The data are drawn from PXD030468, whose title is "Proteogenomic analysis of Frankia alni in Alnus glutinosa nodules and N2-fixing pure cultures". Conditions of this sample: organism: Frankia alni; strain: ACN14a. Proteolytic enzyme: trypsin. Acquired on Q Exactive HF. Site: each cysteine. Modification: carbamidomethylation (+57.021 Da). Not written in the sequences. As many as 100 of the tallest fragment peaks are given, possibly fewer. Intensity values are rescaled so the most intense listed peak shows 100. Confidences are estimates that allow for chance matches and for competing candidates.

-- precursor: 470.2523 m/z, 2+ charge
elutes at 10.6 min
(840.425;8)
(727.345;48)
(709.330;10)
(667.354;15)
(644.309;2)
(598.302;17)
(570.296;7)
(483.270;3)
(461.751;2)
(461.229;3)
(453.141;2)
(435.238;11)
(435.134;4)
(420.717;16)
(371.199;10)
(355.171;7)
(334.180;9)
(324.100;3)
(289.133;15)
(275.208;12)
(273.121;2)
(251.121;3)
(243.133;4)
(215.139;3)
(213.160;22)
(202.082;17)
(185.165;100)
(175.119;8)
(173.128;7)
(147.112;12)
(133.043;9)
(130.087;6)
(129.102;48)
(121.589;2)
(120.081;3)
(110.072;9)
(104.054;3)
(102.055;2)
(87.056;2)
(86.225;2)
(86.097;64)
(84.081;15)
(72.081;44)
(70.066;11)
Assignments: 185.165 [a2+], 86.097 [imm. L/I], 727.345 [y5+], 129.102 [y1-H2O+], 72.081 [imm. V], 213.160 [b2+], 598.302 [y4+], 420.717 [y6++], 84.081 [imm. K-NH3], 289.133 [internal-CK], 147.112 [y1+], 275.208 [y2+], 435.238 [y3+], 709.330 [y5-H2O+], 133.043 [imm. C(cam)], 840.425 [y6+], 355.171 [y5-H2O++], 130.087 [y1-NH3+], 243.133 [internal-IE], 435.134 [internal-EYC-H2O], 324.100 [internal-YC], 215.139 [internal-IE-CO], 102.055 [imm. E], 453.141 [internal-EYC]
Matches: {"VIEYCKK": "95%"}
Monoisotopic mass: 938.4895 Da
Error: +0.5 ppm
Measured neutral mass: 938.490 Da
Order not fixed by the main ion series: none